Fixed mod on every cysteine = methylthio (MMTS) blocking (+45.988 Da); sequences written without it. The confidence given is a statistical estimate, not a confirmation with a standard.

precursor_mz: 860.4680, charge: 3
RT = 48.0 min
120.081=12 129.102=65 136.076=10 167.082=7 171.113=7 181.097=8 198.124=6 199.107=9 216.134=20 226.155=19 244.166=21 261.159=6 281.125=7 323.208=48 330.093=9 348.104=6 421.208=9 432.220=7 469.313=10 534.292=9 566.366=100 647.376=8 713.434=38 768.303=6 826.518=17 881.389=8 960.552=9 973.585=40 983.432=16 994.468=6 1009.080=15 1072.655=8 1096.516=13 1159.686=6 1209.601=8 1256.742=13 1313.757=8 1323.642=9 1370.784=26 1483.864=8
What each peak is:
y2+	244.166
y4+	469.313
y5+	566.366
y6+	713.434
y7+	826.518
y8+	973.585
y9+	1072.655
y10+	1159.686
y11+	1256.742
y12+	1313.757
y13+	1370.784
y14+	1483.864
y18++	960.552
y19++	1009.080
b2+	216.134
b9+	983.432
b10+	1096.516
b11+	1209.601
b13+	1323.642
y1-H2O+	129.102
y2-H2O+	226.155
b2-H2O+	198.124
b2-NH3+	199.107
int LG	171.113
int FI	261.159
int PPK	323.208
int PTC-H2O	330.093
int PTC	348.104
int PPPE	421.208
int PPPEL	534.292
int PPPELL	647.376
immonium F	120.081
Top hit: SKPTCPPPELLGGPSVFIFPPKPK (almost certain)
Calculated mass: 2578.3692 Da; Error: +5.0 ppm; Precursor neutral mass: 2578.382 Da; Cleavage: one end was not made by the enzyme; Order taken from the database: S1-K2, P3-C5, P7-E9, P21-K22, P23-K24

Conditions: Organisms in this study: Caenorhabditis elegans and Homo sapiens. Sample conditions: strain: HEK293; material: cells; genotype: HA::AdipoR2 stable expression; extract: anti-HA immunoprecipitate; method: Q Exactive HF, HCD. Enzyme used for proteolysis: trypsin. Peptides were fragmented with HCD.